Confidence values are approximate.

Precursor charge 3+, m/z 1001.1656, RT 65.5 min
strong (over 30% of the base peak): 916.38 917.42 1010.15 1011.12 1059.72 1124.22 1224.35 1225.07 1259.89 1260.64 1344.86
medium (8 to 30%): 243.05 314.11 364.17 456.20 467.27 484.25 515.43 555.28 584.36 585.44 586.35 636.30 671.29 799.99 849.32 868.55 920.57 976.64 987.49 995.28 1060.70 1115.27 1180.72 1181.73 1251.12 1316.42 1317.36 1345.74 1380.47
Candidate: GGQAGLASLEVPWHPGSAETQTQDQPALR
Probability correct: 90%
PTMs: none
Molecular formula: C129H201N39O44
Precursor error: +2.0 ppm
Intensity explained: 57%
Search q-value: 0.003
Protein: Sesquipedalian-1 (Pheta1, Q8BH49)
Taxon: Mus musculus
Peak assignments:
- 456.20: y4
- 584.36: y5
- 799.99: y15^2+
- 868.55: y16^2+
- 1010.15: y18^2+
- 1059.72: y19^2+
- 1124.22: y20^2+
- 1180.72: y21^2+
- 1224.35: y22^2+
- 1259.89: y23^2+
- 1316.42: y24^2+
- 1344.86: y25^2+
- 1380.47: y26^2+
- 920.57: y26^3+
- 243.05: b3
- 314.11: b4
- 484.25: b6
- 555.28: b7
- 467.27: b6-17
- 849.32: b18-18^2+
- 995.28: precursor-18^3+

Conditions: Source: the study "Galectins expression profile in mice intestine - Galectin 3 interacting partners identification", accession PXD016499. The sample derives from Mus musculus. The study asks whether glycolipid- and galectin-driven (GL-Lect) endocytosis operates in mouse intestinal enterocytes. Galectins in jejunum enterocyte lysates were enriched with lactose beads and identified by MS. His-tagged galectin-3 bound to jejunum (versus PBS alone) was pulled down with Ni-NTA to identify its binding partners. Experimental condition: strain: C57BL/6; material: jejunum enterocytes. Protease for the digest: trypsin. Dissociation method: HCD. MS2 resolution: low (0.5 m/z tolerance).